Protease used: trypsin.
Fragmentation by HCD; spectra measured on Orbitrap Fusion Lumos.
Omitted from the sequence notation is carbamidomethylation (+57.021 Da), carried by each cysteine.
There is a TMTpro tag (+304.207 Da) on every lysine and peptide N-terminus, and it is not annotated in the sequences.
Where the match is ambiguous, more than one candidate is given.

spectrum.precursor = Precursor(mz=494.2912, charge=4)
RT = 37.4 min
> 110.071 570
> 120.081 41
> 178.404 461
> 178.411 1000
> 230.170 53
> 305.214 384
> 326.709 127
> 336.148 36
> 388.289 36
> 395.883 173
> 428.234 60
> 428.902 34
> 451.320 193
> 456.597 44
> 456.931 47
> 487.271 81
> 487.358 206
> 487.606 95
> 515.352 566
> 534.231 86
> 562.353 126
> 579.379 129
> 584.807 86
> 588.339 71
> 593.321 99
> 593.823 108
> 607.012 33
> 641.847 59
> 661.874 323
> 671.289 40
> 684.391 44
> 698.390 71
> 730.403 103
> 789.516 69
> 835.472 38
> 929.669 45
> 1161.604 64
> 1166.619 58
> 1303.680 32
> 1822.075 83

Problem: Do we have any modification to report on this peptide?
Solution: Modifications to report: none.

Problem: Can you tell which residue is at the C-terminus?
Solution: It is lysine (K).

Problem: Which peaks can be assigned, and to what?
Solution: 451.320 (y1 +K), 579.379 (y2 +Q), 789.516 (y4 +PL), 588.339 (y7 2+ +DRD), 661.874 (y8 2+ +F), 730.403 (y9 2+ +H), 487.271 (y9 3+), 515.352 (b2 +PL), 326.709 (b3 2+ +H), 593.321 (b7 2+), 395.883 (b7 3+), 641.847 (b8 2+ +P), 428.234 (b8 3+), 698.390 (b9 2+ +L), 562.353 (y2-NH3), 584.807 (b7-NH3 2+), 487.358 (a2), 534.231 (internal FDRD), 110.071 (immonium H), 120.081 (immonium F), 305.214 (intact tag), 487.606 (y9 3+ 13C), 593.823 (b7 2+ 13C)

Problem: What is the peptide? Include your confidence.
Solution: PLHFDRDPLQK, very high

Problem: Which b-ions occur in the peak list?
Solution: b2, b3, b7, b8 and b9.

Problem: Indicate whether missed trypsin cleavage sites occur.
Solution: Uncut after R6; total 1.